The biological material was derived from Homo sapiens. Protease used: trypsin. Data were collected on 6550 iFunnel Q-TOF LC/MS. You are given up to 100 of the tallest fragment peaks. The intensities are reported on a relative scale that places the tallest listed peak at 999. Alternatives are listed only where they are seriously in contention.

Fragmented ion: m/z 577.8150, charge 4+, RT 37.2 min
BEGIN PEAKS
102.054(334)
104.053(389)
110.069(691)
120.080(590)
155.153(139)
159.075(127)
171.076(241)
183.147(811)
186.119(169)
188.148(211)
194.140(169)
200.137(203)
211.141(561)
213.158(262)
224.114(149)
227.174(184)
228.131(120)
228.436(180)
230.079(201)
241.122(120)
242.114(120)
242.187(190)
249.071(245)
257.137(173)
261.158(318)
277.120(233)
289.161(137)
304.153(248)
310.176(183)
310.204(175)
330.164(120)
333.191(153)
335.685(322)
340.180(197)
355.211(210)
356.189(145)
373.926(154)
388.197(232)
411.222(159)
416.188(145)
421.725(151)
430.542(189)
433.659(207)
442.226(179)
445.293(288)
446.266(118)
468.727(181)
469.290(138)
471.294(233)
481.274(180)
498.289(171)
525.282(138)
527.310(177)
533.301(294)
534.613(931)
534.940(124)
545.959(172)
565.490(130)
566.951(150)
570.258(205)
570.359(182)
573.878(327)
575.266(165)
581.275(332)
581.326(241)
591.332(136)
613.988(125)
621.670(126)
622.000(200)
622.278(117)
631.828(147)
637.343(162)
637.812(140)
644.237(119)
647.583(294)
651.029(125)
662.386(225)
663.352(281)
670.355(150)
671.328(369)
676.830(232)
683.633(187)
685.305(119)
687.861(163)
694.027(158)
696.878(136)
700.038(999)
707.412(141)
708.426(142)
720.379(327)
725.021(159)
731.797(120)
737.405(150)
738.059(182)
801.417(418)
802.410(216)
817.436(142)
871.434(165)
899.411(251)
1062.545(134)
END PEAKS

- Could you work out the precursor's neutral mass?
  Applying (m/z − 1.00728) × 4 yields 2307.231 Da.

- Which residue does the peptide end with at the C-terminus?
  Residue: arginine (R).

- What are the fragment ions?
  333.191 y3 +ASR | 446.266 y4 +L | 533.301 y5 +S | 670.355 y6 +H | 335.685 y6(2+) | 817.436 y7 +F | 631.828 y12(2+) | 801.417 y15(2+) +PIE | 534.613 y15(3+) | 651.029 y18(3+) +LVH | 700.038 y19(3+) +F | 525.282 y19(4+) | 211.141 b2 +PL | 471.294 b4 +FL | 570.359 b5 +V | 707.412 b6 +H | 696.878 b13(2+) | 621.670 b17(3+) | 637.343 b12-H2O(2+) | 687.861 b13-H2O(2+) | 737.405 b14-H2O(2+) | 183.147 a2 | 102.054 immonium E | 110.069 immonium H | 120.080 immonium F | 622.000 b17(3+) 13C

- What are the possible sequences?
  PLFLVHPIEGSTTVFHSLASR (confidence 0.99)